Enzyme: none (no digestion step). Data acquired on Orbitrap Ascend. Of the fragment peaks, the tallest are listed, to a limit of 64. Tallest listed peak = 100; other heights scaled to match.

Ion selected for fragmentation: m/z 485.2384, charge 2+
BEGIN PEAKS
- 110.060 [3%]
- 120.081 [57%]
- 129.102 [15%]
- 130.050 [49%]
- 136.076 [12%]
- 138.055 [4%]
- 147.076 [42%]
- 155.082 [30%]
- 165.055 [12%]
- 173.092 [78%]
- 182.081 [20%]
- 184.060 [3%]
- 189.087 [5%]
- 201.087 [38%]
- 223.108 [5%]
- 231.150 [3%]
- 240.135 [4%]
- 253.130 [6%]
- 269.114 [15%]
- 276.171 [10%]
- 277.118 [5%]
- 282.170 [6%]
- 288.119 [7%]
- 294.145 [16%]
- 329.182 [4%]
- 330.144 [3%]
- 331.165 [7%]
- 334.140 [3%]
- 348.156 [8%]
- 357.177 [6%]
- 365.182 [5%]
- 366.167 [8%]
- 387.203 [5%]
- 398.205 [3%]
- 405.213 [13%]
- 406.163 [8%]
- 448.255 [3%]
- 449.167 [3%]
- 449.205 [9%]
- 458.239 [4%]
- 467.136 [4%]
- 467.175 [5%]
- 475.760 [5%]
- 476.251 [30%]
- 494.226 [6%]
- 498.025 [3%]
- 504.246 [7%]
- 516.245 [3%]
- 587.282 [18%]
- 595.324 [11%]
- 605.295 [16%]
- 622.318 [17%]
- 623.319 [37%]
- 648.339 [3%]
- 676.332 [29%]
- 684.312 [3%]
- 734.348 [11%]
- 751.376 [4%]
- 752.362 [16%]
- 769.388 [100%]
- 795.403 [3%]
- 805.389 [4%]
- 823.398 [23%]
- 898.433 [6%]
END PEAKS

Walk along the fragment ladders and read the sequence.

From precursor m/z 485.2384 and charge 2+, the neutral mass comes to 968.462 Da.

The y ladder begins at 19.018 (water plus a proton) and is read from the C-terminus:
y1 147.076: +128.058 = Q
y2 294.145: +147.069 = F
y3 365.182: +71.037 = A
y4 494.226: +129.044 = E
y5 622.318: +128.092 = K
y6 769.388: +147.070 = F
y7 898.433: +129.045 = E
Intact peptide (MH+) less the final y ion: 71.04 = A

We read the b series from the N-terminus, starting from a proton (1.007):
b2 201.087: +200.080 = a gap, perhaps A + E, or C + P
b3 348.156: +147.069 = F
b4 476.251: +128.095 = K
b5 605.295: +129.044 = E
b6 676.332: +71.037 = A
b7 823.398: +147.066 = F
What remains between the final b ion and the whole peptide (MH+, less water)? 128.06 = Q

The matched peptide is AEFKEAFQ, calculated mass 968.460 Da.

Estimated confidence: very strong, 99%
Assignments: 147.076 is y1, 294.145 is y2, 365.182 is y3, 494.226 is y4, 622.318 is y5, 769.388 is y6, 898.433 is y7, 201.087 is b2, 348.156 is b3, 476.251 is b4, 605.295 is b5, 676.332 is b6, 823.398 is b7, 130.050 is y1-NH3, 277.118 is y2-NH3, 751.376 is y6-H2O, 752.362 is y6-NH3, 330.144 is b3-H2O, 458.239 is b4-H2O, 587.282 is b5-H2O, 805.389 is b7-H2O, 173.092 is a2, 448.255 is a4, 648.339 is a6, 795.403 is a7, 276.171 is internal-FK, 329.182 is internal-KEA, 387.203 is internal-EFK-H2O, 405.213 is internal-EFK, 120.081 is immonium F